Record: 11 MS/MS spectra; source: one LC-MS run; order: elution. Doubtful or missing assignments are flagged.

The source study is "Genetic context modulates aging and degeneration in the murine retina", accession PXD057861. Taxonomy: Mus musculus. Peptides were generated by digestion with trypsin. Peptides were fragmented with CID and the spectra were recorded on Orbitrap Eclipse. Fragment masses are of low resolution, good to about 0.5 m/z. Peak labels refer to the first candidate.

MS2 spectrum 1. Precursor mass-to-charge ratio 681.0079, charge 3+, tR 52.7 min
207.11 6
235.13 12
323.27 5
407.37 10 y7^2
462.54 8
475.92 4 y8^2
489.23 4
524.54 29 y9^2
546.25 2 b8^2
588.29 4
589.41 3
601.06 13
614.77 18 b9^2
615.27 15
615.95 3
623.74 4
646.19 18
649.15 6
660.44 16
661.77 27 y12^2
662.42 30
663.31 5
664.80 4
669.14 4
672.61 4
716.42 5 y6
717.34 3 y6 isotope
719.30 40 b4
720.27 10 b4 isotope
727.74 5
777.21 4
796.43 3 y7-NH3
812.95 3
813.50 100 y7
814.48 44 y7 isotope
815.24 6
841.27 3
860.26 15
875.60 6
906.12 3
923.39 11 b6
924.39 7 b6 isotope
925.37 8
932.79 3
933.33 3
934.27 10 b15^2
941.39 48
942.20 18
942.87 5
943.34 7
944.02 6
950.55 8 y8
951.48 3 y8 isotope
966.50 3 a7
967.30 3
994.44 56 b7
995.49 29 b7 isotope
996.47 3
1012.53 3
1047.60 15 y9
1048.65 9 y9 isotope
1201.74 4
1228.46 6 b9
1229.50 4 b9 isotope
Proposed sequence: (+304.21)-DN(-17.03)SDFGAPHPQVQSVR 0.70; else something unlisted 0.30

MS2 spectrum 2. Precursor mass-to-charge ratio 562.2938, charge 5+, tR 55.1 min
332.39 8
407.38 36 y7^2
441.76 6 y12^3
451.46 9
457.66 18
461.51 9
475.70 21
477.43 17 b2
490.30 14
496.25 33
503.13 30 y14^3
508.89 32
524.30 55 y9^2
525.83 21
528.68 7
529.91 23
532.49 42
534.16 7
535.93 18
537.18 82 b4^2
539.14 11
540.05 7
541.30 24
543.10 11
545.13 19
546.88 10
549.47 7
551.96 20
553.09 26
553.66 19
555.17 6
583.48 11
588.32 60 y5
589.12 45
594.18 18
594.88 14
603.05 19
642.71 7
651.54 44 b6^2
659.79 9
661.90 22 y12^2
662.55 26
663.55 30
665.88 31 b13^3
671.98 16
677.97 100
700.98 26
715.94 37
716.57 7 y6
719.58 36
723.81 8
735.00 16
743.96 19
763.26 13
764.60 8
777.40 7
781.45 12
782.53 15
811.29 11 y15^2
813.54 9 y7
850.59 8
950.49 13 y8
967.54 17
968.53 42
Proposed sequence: (+304.21)-GDYK(+304.21)DNSD(-18.01)FGAPHPQVQSVR 0.45; else (+304.21)-GDYK(+304.21)DNS(-18.01)DFGAPHPQVQSVR 0.35; else (+304.21)-GDYK(+304.21)D(-18.01)NSDFGAPHPQVQSVR 0.05

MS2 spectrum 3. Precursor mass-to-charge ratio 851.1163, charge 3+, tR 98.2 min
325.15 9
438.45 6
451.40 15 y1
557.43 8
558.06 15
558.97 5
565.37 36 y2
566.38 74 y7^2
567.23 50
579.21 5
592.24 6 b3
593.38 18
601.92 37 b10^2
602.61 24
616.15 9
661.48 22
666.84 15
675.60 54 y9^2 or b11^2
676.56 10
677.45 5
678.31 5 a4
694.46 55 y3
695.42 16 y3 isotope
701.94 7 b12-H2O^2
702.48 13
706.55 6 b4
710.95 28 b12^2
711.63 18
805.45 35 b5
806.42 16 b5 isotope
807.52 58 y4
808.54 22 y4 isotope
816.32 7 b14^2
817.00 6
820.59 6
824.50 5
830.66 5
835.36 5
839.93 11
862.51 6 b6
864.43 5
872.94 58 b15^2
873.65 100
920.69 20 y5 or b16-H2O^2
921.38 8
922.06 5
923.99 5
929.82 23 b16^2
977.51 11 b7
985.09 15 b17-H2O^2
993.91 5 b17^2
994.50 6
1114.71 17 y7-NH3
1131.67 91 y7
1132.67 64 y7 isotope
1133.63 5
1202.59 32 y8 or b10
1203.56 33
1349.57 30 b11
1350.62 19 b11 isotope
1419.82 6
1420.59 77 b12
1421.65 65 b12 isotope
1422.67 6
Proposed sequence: (+304.21)-DATNVGDE(-18.01)GGFAPNILENK(+304.21) 0.45; else (+304.21)-DATNVGD(-18.01)EGGFAPNILENK(+304.21) 0.25; else something unlisted 0.30

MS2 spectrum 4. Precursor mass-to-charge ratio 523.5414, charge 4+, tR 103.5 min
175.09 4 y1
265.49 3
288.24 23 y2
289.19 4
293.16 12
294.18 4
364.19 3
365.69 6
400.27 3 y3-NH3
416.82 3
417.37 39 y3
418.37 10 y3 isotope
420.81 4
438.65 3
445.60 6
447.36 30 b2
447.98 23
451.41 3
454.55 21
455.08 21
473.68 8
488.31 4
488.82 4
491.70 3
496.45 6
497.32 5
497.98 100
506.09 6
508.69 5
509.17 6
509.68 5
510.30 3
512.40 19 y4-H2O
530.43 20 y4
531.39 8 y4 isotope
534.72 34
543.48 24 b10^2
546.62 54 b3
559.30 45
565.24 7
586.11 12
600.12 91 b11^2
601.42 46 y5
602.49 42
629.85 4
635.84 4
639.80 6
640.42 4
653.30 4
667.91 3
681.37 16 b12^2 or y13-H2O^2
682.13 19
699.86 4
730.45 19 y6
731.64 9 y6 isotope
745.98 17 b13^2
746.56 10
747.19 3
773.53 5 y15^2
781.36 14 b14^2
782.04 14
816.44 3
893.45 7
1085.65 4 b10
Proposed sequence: (+304.21)-AAVPS(-18.01)GASTGIYEALELR 0.60; else (+304.21)-AAVPSGAST(-18.01)GIYEALELR 0.20; else something unlisted 0.20

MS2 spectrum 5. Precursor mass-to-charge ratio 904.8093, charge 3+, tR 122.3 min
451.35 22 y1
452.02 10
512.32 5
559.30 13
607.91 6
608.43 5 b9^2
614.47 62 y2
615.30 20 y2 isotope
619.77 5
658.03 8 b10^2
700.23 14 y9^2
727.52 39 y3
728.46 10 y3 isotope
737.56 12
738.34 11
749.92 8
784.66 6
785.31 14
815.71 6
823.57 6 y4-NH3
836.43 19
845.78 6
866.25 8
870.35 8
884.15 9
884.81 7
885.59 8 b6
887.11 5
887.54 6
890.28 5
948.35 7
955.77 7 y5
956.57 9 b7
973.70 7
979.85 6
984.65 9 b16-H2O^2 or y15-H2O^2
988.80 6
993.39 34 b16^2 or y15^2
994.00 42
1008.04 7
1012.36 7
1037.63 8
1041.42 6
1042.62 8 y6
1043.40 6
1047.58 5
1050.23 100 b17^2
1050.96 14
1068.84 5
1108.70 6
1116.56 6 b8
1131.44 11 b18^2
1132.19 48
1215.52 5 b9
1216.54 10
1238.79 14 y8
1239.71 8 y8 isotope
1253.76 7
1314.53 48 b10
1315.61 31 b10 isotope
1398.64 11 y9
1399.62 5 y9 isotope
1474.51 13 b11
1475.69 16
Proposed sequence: (+304.21)-MFGSGTAC(+57.02)VVC(+57.02)PVSDILYK(+304.21) 0.99
Share of listed intensity explained: 57%
Residues whose order the peaks leave open: M1-T6, P12-V13, D15-I16

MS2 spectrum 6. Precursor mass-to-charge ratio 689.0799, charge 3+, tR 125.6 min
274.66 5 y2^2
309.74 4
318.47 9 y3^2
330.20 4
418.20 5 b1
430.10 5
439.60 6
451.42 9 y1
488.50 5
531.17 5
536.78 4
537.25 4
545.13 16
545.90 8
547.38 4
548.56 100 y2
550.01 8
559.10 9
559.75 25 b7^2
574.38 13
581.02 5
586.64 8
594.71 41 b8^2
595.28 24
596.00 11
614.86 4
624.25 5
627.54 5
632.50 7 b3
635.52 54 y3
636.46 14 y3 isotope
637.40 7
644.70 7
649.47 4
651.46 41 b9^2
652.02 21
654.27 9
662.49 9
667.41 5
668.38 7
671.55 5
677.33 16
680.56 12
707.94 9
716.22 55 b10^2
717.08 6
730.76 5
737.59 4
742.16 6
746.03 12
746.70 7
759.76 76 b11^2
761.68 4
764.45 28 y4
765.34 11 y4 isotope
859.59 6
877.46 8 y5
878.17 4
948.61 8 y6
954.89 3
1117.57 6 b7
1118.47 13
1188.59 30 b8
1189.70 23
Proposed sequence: (+304.21)-ILTFD(-18.01)QLALESPK(+304.21) 0.65; else (+304.21)-ILT(-18.01)FDQLALESPK(+304.21) 0.20; else something unlisted 0.15

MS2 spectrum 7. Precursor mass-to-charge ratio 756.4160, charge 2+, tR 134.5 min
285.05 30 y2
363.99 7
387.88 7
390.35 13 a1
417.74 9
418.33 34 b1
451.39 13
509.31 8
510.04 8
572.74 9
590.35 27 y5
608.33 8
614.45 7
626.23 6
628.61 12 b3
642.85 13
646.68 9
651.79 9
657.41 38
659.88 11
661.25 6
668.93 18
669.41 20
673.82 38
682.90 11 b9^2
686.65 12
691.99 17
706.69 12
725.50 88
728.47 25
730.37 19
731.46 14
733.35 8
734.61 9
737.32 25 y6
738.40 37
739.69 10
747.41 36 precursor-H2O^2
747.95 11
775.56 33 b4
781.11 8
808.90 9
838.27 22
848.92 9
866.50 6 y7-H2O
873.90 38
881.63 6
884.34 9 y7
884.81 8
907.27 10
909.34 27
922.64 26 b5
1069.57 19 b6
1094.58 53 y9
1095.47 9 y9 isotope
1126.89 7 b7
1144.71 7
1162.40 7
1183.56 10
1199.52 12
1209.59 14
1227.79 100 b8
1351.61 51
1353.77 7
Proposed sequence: (+304.21)-LPIFFFGTHE 0.99
Share of listed intensity explained: 38%
Residues whose order the peaks leave open: P2-I3

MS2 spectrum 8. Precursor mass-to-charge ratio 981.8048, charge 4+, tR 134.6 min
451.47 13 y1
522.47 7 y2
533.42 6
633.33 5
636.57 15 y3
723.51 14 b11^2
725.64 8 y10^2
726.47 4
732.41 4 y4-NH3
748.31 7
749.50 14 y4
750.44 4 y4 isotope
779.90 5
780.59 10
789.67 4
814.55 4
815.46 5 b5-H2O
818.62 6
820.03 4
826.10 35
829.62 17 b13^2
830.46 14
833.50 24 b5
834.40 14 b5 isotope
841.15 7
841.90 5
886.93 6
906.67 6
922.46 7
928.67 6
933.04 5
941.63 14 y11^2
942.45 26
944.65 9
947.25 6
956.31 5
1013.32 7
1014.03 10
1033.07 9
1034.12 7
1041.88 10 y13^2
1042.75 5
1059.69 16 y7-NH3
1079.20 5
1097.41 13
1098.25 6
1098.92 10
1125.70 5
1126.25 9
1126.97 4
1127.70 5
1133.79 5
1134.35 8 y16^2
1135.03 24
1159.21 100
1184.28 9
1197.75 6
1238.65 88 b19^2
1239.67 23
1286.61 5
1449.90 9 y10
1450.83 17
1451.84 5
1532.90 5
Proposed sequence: (+304.21)-ELASQPD(-18.01)VDGFLVGGASLK(+304.21)PEFVDIINAK(+304.21) 0.20; else (+304.21)-ELASQPDVD(-18.01)GFLVGGASLK(+304.21)PEFVDIINAK(+304.21) 0.15; else something unlisted 0.65

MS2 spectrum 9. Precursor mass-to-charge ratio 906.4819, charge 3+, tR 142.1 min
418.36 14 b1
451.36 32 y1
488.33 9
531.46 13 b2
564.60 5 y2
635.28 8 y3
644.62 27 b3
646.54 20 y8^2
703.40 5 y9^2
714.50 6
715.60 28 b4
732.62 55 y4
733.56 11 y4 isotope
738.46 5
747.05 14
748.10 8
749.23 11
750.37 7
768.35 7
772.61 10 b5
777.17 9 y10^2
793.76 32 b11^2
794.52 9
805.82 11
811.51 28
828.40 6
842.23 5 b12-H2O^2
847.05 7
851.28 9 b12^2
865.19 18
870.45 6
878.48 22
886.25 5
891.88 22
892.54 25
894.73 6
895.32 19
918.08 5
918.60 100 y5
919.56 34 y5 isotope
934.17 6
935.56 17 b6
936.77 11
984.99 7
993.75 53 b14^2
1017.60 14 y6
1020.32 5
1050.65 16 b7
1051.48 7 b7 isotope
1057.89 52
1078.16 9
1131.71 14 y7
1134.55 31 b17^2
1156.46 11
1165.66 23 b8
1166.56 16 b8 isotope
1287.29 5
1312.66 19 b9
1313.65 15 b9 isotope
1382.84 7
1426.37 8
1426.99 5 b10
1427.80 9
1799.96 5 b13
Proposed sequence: (+304.21)-LLLAGYDDFNC(+57.02)NVWD(-18.01)ALK(+304.21) 0.90
Share of listed intensity explained: 63%
Residues whose order the peaks leave open: none

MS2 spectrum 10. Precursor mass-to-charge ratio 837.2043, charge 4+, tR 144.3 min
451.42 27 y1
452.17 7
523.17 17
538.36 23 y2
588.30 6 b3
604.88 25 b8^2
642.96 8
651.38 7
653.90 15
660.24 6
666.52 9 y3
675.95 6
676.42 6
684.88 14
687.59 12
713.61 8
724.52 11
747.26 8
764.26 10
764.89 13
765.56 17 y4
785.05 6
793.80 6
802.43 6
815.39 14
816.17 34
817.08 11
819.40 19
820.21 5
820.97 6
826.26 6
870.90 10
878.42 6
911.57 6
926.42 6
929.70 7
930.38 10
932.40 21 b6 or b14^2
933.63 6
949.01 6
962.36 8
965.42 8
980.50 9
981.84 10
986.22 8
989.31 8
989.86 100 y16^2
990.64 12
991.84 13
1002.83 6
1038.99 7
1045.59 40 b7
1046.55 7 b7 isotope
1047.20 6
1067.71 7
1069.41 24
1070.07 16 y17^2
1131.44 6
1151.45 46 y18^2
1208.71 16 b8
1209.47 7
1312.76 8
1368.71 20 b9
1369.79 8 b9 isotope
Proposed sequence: (+304.21)-GILNDDIYC(+57.02)PPETAVLLASYAVQSK(+304.21) 0.90
Share of listed intensity explained: 45%
Residues whose order the peaks leave open: G1-L3, N4-I7, P10-A21

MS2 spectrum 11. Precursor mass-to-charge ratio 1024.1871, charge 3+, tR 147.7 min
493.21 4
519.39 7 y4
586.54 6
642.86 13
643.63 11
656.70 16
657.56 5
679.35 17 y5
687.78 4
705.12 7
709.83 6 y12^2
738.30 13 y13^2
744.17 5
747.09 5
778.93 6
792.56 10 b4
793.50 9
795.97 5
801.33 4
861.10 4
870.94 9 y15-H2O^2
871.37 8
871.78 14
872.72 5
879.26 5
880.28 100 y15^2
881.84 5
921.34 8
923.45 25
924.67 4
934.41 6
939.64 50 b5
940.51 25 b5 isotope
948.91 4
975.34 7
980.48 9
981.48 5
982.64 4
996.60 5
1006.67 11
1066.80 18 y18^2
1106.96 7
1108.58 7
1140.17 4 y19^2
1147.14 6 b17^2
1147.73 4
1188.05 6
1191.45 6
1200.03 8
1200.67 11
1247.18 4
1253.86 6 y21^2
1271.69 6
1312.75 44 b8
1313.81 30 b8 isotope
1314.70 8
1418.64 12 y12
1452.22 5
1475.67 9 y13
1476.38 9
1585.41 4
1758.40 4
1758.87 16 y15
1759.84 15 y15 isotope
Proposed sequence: (+304.21)-LFQVFPYIPWGPDVNNTVC(+57.02)TNER 0.90
Share of listed intensity explained: 56%
Residues whose order the peaks leave open: L1-F2, Q3-V4, P6-I8, P9-W10, P12-T17, T20-R23